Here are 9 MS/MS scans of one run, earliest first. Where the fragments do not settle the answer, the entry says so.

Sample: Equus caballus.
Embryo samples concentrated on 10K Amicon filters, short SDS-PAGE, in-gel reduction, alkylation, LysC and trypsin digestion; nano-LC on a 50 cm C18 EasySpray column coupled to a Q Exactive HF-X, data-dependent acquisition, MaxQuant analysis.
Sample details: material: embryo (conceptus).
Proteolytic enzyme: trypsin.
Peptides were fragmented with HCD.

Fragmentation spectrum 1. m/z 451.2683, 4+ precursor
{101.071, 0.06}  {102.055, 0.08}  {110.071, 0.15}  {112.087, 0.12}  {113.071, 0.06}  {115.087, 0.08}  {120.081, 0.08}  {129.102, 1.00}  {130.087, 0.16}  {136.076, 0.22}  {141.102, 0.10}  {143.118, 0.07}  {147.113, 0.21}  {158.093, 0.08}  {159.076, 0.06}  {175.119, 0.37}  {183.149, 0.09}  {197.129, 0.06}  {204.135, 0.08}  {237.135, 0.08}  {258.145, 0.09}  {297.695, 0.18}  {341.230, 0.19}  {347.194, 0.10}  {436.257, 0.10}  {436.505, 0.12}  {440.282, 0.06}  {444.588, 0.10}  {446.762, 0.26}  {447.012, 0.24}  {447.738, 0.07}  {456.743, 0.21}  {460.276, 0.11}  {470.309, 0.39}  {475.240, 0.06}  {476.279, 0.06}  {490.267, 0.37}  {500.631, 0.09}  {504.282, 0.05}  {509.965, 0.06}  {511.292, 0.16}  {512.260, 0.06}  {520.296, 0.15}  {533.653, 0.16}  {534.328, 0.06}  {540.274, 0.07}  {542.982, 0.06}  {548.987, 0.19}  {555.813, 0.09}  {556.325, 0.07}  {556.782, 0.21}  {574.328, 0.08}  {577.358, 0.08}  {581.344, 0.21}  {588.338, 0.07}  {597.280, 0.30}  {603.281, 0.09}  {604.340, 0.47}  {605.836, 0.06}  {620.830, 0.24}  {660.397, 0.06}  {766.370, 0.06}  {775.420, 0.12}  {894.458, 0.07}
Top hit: RIAPRPAC(cam)GPVRPVVR selected as M+1 (confident, 99%)
Peak identities: 175.119 y1 | 470.309 y4 | 440.282 y8 2+ | 520.296 y9 2+ | 555.813 y10 2+ | 604.340 y11 2+ | 511.292 y14 3+ | 548.987 y15 3+ | 341.230 b3 | 297.695 b5 2+ | 490.267 b9 2+ | 444.588 b12 3+ | 509.965 b14 3+ | 542.982 b15 3+ | 158.093 y1-NH3 | 577.358 b5-NH3 | 446.762 p-NH3 4+ | 112.087 R-NH3 immonium | 447.012 p-NH3 4+ isotope

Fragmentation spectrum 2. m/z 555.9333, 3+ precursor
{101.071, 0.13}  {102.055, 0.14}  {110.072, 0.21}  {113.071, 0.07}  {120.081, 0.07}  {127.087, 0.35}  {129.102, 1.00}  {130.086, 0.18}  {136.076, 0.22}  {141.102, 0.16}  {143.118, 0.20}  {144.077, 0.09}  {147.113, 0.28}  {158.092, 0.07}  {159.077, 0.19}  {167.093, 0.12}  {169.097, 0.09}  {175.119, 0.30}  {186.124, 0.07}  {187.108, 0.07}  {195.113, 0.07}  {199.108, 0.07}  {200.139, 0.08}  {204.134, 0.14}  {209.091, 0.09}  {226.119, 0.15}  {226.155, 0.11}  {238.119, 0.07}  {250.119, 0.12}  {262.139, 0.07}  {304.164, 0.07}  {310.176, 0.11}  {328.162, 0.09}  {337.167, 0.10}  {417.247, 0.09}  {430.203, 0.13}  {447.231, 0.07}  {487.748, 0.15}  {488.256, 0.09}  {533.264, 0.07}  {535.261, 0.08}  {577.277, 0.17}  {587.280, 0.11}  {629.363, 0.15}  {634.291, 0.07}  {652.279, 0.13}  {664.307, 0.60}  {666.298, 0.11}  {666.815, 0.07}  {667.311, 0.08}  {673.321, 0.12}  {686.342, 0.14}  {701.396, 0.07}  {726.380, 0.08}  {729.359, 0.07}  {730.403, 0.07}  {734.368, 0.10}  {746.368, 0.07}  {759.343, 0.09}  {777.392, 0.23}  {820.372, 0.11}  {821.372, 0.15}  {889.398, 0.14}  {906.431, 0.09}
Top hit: RTD(cam)KDSEISC(cam)LER (possible, 50%); alternatively (cam)-RTDKDSEISC(cam)LER (unlikely, 15%); alternatively RTDKD(cam)SEISC(cam)LER (unlikely, 5%)
Peak identities (top candidate): 175.119 y1 | 304.164 y2 | 417.247 y3 | 577.277 y4 | 664.307 y5 | 777.392 y6 | 906.431 y7 | 430.203 b3 | 673.321 b5 | 337.167 b5 2+ | 889.398 b7 | 158.092 y1-NH3 | 328.162 b5-H2O 2+ | 102.055 E immonium

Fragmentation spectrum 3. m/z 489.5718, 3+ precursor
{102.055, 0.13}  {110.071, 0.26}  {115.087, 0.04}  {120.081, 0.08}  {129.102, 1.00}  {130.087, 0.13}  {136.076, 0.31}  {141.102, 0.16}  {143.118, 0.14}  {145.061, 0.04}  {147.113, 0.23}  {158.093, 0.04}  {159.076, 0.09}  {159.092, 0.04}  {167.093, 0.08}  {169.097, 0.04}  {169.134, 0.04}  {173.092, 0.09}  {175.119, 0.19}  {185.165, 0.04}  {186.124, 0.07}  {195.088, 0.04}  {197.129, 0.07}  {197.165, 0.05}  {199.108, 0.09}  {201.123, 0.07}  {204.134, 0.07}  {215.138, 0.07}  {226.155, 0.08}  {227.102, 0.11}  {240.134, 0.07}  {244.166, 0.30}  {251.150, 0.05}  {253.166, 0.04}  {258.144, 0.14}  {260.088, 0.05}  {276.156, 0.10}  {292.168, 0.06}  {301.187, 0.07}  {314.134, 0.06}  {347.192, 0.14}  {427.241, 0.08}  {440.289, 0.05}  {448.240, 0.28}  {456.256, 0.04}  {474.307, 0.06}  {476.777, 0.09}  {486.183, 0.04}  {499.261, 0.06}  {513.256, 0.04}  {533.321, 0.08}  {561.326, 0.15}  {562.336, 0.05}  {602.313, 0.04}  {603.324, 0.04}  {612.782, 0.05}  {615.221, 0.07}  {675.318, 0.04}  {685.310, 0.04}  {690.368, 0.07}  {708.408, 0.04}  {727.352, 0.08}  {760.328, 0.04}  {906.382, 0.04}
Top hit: YKPESD(cam)ELTAEK (unlikely, 30%); alternatively YKPE(cam)SDELTAEK (unlikely, 25%); alternatively (cam)-YKPESDELTAEK (unlikely, 15%)
Peak identities (top candidate): 147.113 y1 | 276.156 y2 | 347.192 y3 | 448.240 y4 | 561.326 y5 | 690.368 y6 | 292.168 b2 | 906.382 b7 | 129.102 y1-H2O | 130.087 y1-NH3 | 258.144 y2-H2O | 314.134 internal PES | 486.183 internal PESD(cam) | 102.055 E immonium | 136.076 Y immonium

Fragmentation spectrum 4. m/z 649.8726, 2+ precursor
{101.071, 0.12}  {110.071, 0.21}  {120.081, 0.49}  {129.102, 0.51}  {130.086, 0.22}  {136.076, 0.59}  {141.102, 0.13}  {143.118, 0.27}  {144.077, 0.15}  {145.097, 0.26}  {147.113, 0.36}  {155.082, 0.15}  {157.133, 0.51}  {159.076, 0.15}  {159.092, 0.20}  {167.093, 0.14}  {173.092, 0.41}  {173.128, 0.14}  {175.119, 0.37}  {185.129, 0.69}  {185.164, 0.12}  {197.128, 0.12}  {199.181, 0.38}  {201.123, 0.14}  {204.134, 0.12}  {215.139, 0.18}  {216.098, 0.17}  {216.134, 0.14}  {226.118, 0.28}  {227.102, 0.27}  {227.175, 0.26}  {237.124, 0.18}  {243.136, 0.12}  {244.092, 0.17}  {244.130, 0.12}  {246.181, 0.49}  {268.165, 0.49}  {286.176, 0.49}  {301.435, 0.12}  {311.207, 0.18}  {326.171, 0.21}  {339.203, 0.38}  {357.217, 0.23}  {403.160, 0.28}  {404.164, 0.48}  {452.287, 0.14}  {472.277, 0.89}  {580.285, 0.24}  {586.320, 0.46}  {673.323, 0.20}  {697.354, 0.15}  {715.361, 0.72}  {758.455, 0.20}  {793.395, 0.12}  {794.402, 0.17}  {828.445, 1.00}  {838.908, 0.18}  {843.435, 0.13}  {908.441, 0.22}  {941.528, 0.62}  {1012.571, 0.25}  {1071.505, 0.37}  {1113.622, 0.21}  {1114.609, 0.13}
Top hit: LATALLENPEVK selected as M+1 (confident, 99%)
Peak identities: 147.113 y1 | 246.181 y2 | 472.277 y4 | 586.320 y5 | 715.361 y6 | 828.445 y7 | 941.528 y8 | 1012.571 y9 | 1113.622 y10 | 185.129 b2 | 286.176 b3 | 357.217 b4 | 129.102 y1-H2O | 130.086 y1-NH3 | 697.354 y6-H2O | 268.165 b3-H2O | 339.203 b4-H2O | 452.287 b5-H2O | 157.133 a2 | 145.097 internal AT-CO | 155.082 internal AT-H2O | 173.092 internal AT | 199.181 internal LL-CO | 215.139 internal LE-CO | 216.098 internal EN-CO | 226.118 internal ATA-H2O | 227.102 internal PE | 227.175 internal LL | 243.136 internal LE | 244.092 internal EN | 244.130 internal ATA | 326.171 internal PEV

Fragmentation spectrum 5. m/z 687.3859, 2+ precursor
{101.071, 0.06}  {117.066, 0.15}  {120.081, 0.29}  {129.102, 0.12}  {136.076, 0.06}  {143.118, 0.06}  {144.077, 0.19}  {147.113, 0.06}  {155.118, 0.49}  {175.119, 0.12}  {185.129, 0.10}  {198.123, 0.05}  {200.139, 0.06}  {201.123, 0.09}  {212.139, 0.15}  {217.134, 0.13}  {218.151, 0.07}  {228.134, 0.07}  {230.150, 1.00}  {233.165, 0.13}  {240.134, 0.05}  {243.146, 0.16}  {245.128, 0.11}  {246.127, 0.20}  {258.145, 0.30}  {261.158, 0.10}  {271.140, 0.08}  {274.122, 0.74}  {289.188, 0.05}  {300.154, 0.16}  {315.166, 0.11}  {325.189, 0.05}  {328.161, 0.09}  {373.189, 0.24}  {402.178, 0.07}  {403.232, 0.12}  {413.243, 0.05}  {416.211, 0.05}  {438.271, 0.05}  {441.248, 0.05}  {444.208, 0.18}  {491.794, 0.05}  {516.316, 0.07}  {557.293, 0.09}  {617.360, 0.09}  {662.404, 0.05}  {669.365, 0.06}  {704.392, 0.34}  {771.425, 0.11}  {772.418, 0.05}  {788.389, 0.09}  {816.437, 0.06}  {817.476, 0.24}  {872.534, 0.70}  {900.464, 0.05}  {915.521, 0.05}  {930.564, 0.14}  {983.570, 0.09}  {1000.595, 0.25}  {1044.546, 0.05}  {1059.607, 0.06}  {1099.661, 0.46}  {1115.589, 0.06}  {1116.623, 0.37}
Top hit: (cam)-SLGELISTLNAAK (likely, 65%)
Peak identities: 147.113 y1 | 218.151 y2 | 289.188 y3 | 403.232 y4 | 516.316 y5 | 617.360 y6 | 704.392 y7 | 817.476 y8 | 930.564 y9 | 1059.607 y10 | 1116.623 y11 | 258.145 b2 | 315.166 b3 | 444.208 b4 | 557.293 b5 | 129.102 y1-H2O | 200.139 y2-H2O | 201.123 y2-NH3 | 240.134 b2-H2O | 117.066 a1 | 230.150 a2 | 416.211 a4 | 300.154 internal LGE

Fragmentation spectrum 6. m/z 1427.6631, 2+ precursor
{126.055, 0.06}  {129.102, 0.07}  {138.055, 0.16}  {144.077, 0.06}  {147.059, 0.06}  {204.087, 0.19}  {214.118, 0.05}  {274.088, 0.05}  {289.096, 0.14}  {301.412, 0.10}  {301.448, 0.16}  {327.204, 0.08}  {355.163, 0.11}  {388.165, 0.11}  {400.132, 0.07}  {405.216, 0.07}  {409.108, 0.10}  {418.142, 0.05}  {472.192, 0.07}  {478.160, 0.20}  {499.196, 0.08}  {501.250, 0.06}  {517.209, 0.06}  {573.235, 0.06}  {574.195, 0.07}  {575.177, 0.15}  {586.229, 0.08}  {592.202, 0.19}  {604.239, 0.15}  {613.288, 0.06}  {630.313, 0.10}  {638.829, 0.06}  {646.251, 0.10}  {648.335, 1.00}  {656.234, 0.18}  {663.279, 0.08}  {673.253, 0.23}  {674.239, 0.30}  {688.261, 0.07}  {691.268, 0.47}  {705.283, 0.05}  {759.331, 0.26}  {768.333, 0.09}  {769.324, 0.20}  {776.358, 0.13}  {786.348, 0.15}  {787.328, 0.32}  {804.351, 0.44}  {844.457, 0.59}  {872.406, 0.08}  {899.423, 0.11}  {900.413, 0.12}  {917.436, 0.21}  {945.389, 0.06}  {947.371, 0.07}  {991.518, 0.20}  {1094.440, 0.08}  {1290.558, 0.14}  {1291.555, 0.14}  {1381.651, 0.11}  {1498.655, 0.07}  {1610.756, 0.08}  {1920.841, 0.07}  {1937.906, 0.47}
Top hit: not identified

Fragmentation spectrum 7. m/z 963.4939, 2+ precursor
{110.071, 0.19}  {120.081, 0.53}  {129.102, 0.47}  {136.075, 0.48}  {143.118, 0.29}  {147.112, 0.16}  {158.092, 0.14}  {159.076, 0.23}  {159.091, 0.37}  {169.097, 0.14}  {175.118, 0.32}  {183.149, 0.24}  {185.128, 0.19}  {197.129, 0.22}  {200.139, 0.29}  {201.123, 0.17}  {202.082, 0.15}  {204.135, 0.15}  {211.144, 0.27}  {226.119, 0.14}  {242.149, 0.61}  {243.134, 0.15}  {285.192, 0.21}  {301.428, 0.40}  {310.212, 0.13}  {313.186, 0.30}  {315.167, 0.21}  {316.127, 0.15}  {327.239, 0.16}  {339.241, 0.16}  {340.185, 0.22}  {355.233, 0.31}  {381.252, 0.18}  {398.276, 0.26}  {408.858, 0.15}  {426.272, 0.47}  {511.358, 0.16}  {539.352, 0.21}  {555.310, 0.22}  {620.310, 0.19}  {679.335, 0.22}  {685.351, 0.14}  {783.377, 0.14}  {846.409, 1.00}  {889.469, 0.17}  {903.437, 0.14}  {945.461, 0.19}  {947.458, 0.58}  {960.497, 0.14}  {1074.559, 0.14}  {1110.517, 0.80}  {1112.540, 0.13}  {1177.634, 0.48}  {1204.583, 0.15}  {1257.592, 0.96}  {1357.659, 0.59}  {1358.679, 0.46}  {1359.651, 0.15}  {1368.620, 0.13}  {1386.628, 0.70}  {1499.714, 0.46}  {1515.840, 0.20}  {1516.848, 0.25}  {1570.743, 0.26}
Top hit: AGLLALEFYTPETASWR selected as M+1 (confident, 99%)
Peak identities: 175.118 y1 | 620.310 y5 | 846.409 y7 | 947.458 y8 | 1110.517 y9 | 1257.592 y10 | 1386.628 y11 | 1499.714 y12 | 1570.743 y13 | 242.149 b3 | 355.233 b4 | 426.272 b5 | 539.352 b6 | 158.092 y1-NH3 | 1368.620 y11-H2O | 327.239 a4 | 398.276 a5 | 511.358 a6 | 159.076 internal AS | 185.128 internal LA | 243.134 internal LE | 120.081 F immonium | 136.075 Y immonium | 159.091 W immonium

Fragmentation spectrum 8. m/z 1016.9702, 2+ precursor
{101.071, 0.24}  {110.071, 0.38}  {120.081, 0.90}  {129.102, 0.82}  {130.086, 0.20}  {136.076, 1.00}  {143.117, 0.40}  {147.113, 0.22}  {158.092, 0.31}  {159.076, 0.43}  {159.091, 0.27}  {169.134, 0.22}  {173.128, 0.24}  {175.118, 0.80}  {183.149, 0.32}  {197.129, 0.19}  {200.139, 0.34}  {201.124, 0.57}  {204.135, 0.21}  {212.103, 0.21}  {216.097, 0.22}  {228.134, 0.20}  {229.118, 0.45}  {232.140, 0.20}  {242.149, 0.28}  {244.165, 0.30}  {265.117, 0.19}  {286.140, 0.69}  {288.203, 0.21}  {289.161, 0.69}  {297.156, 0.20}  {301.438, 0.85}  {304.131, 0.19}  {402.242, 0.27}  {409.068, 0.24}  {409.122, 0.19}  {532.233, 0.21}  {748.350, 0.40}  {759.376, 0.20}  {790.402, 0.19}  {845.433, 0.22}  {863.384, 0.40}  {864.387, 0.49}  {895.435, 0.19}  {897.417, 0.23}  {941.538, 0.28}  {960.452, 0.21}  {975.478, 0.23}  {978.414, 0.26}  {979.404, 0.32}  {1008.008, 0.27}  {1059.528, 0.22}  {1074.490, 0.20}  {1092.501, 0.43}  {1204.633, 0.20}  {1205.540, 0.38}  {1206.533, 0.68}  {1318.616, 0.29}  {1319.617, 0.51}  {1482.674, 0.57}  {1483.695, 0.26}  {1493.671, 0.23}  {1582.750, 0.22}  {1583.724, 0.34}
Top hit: DLGYTYLNIDDC(cam)WIGGR selected as M+2 (likely, 80%); alternatively DLGYTYLN(deam)IDDC(cam)WIGGR selected as M+1 (unlikely, 15%)
Peak identities (top candidate): 175.118 y1 | 232.140 y2 | 289.161 y3 | 402.242 y4 | 748.350 y6 | 863.384 y7 | 978.414 y8 | 1205.540 y10 | 1318.616 y11 | 1582.750 y13 | 229.118 b2 | 286.140 b3 | 158.092 y1-NH3 | 864.387 y14-H2O 2+ | 532.233 b5-H2O | 201.124 a2 | 228.134 internal IGG | 136.076 Y immonium | 159.091 W immonium | 1206.533 y10 isotope | 1319.617 y11 isotope

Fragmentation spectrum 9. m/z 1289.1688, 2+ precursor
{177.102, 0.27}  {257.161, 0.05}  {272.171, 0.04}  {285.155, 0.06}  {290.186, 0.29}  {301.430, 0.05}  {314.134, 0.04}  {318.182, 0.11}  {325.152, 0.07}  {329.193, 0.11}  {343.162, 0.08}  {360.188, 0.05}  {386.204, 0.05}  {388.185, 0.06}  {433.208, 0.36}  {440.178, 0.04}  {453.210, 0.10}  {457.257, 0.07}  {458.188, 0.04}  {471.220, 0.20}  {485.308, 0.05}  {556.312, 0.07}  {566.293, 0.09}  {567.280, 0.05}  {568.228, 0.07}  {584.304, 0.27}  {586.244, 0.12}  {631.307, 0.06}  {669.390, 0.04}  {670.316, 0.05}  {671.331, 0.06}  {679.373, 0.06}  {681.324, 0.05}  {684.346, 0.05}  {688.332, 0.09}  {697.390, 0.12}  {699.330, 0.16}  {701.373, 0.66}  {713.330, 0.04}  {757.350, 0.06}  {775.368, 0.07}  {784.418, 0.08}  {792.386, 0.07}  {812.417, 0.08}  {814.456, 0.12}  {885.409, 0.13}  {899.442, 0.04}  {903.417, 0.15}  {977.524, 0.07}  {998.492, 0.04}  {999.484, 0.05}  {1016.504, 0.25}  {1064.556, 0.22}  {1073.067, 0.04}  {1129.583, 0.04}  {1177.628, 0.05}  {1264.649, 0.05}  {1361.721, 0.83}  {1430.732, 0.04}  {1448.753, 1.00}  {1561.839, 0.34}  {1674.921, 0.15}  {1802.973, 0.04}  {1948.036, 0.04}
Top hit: (cam)-FLDPTGSQLISPSLSYLPFGAGPR (likely, 70%)
Peak identities: 272.171 y2 | 329.193 y3 | 457.257 y5 | 701.373 y7 | 814.456 y8 | 977.524 y9 | 1064.556 y10 | 1177.628 y11 | 1264.649 y12 | 1361.721 y13 | 1448.753 y14 | 1561.839 y15 | 1674.921 y16 | 1802.973 y17 | 1073.067 y21 2+ | 318.182 b2 | 433.208 b3 | 631.307 b5 | 688.332 b6 | 775.368 b7 | 903.417 b8 | 1016.504 b9 | 1129.583 b10 | 684.346 y7-NH3 | 1430.732 y14-H2O | 670.316 b6-H2O | 757.350 b7-H2O | 885.409 b8-H2O | 998.492 b9-H2O | 999.484 b9-NH3 | 177.102 a1 | 290.186 a2 | 314.134 internal DPT | 343.162 internal PTGS | 386.204 internal GSQL | 471.220 internal PTGSQ | 584.304 internal PTGSQL